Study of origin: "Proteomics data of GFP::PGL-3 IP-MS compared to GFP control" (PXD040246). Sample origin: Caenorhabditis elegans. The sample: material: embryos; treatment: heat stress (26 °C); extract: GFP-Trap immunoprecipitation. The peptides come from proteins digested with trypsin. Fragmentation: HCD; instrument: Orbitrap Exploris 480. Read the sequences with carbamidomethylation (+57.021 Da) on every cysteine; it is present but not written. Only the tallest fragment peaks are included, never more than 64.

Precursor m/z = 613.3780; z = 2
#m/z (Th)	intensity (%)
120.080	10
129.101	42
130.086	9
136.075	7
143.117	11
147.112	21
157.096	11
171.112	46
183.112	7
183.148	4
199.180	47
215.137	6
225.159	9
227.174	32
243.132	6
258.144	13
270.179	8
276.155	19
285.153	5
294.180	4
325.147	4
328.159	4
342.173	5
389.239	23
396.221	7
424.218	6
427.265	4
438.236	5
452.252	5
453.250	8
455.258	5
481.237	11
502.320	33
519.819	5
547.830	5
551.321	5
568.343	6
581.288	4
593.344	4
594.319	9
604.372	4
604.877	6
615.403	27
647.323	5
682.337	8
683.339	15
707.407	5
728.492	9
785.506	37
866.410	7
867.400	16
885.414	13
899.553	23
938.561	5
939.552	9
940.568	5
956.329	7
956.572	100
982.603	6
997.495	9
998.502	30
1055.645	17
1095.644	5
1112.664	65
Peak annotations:
ion	m/z
y1-H2O	129.101
y1-NH3	130.086
a2	143.117
y1	147.112
internal-GV	157.096
b2	171.112
internal-LI-CO	199.180
internal-LE-CO	215.137
internal-LI	227.174
internal-LE	243.132
y2-H2O	258.144
b3	270.179
y2	276.155
internal-NGL	285.153
internal-GVGN	328.159
internal-GNGL	342.173
y3	389.239
b5-NH3	424.218
b6-NH3	481.237
y4	502.320
y11-H2O^2	547.830
b7-H2O	593.344
b7-NH3	594.319
p-H2O^2	604.372
y5	615.403
b8-NH3	707.407
y6	728.492
y7	785.506
y8	899.553
y9-H2O	938.561
y9-NH3	939.552
y9	956.572
y10	1055.645
y11-NH3	1095.644
y11	1112.664
Best match: IGVGNGLILLEK
Confidence in the match: almost certain
Molecular formula: C56H100N14O16
Share of listed intensity explained: 75%
Bond coverage: 11 of 11
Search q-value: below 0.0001
Protein: CAP-G condensin subunit (capg-2, Q20818)
Protein positions: 82-93